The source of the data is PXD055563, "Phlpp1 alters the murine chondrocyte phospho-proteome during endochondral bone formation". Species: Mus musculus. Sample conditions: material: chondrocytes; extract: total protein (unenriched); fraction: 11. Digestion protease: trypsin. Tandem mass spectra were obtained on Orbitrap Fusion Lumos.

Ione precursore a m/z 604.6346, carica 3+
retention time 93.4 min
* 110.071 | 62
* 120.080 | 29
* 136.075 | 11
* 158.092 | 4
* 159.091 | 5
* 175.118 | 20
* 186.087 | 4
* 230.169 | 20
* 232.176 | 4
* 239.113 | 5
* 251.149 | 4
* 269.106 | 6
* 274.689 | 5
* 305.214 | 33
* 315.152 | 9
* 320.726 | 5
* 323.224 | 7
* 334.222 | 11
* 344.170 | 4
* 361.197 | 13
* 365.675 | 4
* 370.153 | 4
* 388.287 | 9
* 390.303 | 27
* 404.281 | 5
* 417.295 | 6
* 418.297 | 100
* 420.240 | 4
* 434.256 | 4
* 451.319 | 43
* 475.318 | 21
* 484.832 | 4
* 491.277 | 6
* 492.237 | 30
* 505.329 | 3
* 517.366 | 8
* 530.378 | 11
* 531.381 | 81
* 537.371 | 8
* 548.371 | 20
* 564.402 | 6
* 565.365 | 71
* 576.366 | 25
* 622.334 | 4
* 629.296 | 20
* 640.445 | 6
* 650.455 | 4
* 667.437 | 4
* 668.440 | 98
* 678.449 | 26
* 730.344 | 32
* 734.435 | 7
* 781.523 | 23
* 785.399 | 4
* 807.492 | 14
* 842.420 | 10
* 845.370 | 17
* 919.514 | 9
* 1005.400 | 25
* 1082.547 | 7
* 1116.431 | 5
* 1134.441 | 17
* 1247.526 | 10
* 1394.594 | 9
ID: (+304.21)-LFLEC(+57.02)DTHMWR (99%)
Theoretical neutral mass: 1810.8819 Da | Precursor error: +0.0 ppm | Intensity explained: 56% | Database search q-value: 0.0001 | Neutral mass: 1810.882 Da | Order not shown by the fragments: none
Labelled peaks:
* 175.118 = y1
* 361.197 = y2
* 492.237 = y3
* 629.296 = y4
* 315.152 = y4^2
* 730.344 = y5
* 365.675 = y5^2
* 845.370 = y6
* 1005.400 = y7
* 1134.441 = y8
* 1247.526 = y9
* 1394.594 = y10
* 418.297 = b1
* 565.365 = b2
* 678.449 = b3
* 807.492 = b4
* 1082.547 = b6
* 158.092 = y1-17
* 344.170 = y2-17
* 1116.431 = y8-18
* 390.303 = a1
* 537.371 = a2
* 650.455 = a3
* 239.113 = int(TH)
* 269.106 = int(HM)
* 370.153 = int(THM)
* 110.071 = imm H
* 120.080 = imm F
* 159.091 = imm W
* 305.214 = whole tag
Probable co-eluting peptide: (+304.21)-ILHLLGQEGPK(+304.21)/3 at m/z 605.04, with y1 451.319, b2 531.381, y2 548.371, b3 668.440, y4 734.435, b4 781.523, y6 919.514